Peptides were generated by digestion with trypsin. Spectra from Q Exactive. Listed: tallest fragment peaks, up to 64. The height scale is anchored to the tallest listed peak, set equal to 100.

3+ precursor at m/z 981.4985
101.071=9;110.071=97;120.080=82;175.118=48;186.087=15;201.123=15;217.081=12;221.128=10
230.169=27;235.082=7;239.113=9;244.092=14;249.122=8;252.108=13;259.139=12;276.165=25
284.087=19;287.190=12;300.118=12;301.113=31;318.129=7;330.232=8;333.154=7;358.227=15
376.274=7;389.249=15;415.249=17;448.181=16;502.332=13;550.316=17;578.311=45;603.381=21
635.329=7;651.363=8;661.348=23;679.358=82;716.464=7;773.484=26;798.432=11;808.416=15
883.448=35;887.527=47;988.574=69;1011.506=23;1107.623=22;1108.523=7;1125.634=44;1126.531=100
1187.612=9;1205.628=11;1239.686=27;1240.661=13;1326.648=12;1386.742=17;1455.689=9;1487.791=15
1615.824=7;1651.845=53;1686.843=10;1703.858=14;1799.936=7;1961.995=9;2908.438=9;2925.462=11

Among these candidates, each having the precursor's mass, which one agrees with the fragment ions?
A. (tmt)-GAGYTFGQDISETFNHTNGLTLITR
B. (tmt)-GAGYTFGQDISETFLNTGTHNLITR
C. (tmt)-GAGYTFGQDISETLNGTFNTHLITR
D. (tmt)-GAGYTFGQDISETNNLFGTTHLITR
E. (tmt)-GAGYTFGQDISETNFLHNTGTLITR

A, (tmt)-GAGYTFGQDISETFNHTNGLTLITR. b and y ions matched in the spectrum: 24 for A, 18 for B, 17 for C, 17 for D and 19 for E.

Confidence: very high, 99%
Interpreted peaks: 175.118 is y1 +R, 276.165 is y2 +T, 389.249 is y3 +I, 502.332 is y4 +L, 603.381 is y5 +T, 716.464 is y6 +L, 773.484 is y7 +G, 887.527 is y8 +N, 988.574 is y9 +T, 1125.634 is y10 +H, 1239.686 is y11 +N, 1386.742 is y12 +F, 1487.791 is y13 +T, 1703.858 is y15 +SE, 287.190 is b1 +(tmt)-G, 358.227 is b2 +A, 415.249 is b3 +G, 578.311 is b4 +Y, 679.358 is b5 +T, 883.448 is b7 +FG, 1011.506 is b8 +Q, 1126.531 is b9 +D, 1326.648 is b11 +IS, 1455.689 is b12 +E, 259.139 is y2-NH3, 1107.623 is y10-H2O, 1686.843 is y15-NH3, 1799.936 is y16-NH3, 661.348 is b5-H2O, 808.416 is b6-H2O, 1108.523 is b9-H2O, 330.232 is a2, 550.316 is a4, 651.363 is a5, 186.087 is int. GQ, 201.123 is int. IS, 217.081 is int. SE, 221.128 is int. TF-CO, 239.113 is int. HT, 244.092 is int. QD, 249.122 is int. TF, 252.108 is int. NH, 300.118 is int. SET-H2O, 301.113 is int. GQD, 318.129 is int. SET, 333.154 is int. FGQ, 448.181 is int. FGQD, 101.071 is imm Q, 110.071 is imm H, 120.080 is imm F, 230.169 is whole tag